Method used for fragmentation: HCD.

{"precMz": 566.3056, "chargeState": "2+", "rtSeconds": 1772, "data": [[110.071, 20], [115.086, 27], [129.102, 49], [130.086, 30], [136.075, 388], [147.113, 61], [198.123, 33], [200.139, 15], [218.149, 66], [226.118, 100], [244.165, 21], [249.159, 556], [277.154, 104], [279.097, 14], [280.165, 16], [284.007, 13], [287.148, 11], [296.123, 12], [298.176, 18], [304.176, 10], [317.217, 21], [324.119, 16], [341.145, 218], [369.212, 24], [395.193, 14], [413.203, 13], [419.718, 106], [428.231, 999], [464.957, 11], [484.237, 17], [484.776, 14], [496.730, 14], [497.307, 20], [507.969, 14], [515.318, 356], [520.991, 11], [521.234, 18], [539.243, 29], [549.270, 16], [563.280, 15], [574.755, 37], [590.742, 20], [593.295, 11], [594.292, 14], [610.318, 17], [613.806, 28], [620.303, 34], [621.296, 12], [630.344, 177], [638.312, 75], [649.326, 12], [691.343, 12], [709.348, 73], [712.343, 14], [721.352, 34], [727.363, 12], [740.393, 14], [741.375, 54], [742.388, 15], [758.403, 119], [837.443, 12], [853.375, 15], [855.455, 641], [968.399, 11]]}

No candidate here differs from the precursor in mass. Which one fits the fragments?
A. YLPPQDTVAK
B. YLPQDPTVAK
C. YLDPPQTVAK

The peptide is YLPQDPTVAK (B).

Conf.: 99%
Fragment matches: 147.113 y1+ +K, 218.149 y2+ +A, 317.217 y3+ +V, 515.318 y5+ +PT, 630.344 y6+ +D, 758.403 y7+ +Q, 855.455 y8+ +P, 428.231 y8++, 484.776 y9++ +L, 277.154 b2+ +YL, 129.102 y1-H2O+, 130.086 y1-NH3+, 200.139 y2-H2O+, 497.307 y5-H2O+, 740.393 y7-H2O+, 741.375 y7-NH3+, 837.443 y8-H2O+, 419.718 y8-NH3++, 249.159 a2+, 198.123 internal PQ-CO, 226.118 internal PQ, 280.165 internal PTV-H2O, 298.176 internal PTV, 341.145 internal PQD, 369.212 internal PTVA, 413.203 internal DPTV, 539.243 internal PQDPT, 638.312 internal PQDPTV, 136.075 Y immonium